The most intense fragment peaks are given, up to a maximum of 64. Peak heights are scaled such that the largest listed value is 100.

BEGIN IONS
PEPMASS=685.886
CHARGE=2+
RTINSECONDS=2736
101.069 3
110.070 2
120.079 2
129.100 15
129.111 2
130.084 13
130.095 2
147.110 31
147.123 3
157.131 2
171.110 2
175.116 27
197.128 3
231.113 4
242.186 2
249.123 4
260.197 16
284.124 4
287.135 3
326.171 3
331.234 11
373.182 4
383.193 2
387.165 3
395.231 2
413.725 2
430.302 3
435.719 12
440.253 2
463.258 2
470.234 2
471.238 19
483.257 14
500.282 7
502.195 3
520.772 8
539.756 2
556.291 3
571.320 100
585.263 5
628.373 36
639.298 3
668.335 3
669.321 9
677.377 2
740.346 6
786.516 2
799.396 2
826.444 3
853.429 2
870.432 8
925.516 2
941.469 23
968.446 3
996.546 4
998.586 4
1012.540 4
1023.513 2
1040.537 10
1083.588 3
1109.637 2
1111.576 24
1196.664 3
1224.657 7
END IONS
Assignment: DTRPDTLAAVAIK
Confidence in the match: almost certain, 99%
PTMs: none
Calculated monoisotopic mass: 1369.7565 Da
Bond coverage: 10 of 12
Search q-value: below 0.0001
Protein match: acetyl-CoA C-acyltransferase (MXAN_5135, Q1D234)
Position in protein: 34-46
Protein's organism: Myxococcus xanthus
Order taken from the database: T2-R3, T6-L7
Peak annotations: y1 at 147.110, y2 at 260.197, y3 at 331.234, y4 at 430.302, y10 at 998.586, y12(2+) at 628.373, b3 at 373.182, b4 at 470.234, b5 at 585.263, b7 at 799.396, b8 at 870.432, b8(2+) at 435.719, b9 at 941.469, b9(2+) at 471.238, b10 at 1040.537, b10(2+) at 520.772, b11 at 1111.576, b11(2+) at 556.291, b12 at 1224.657, y1-NH3 at 130.084, y2-H2O at 242.186, b10-NH3 at 1023.513, a10 at 1012.540, a12 at 1196.664, prec-NH3(2+) at 677.377

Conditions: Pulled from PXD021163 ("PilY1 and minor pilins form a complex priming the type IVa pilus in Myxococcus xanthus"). The biological source of the sample is Myxococcus xanthus DK 1622. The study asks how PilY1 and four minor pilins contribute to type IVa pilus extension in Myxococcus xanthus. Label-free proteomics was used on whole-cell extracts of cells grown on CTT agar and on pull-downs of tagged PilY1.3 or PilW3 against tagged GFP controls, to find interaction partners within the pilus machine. The proteins had been digested by trypsin. Instrument = Q Exactive.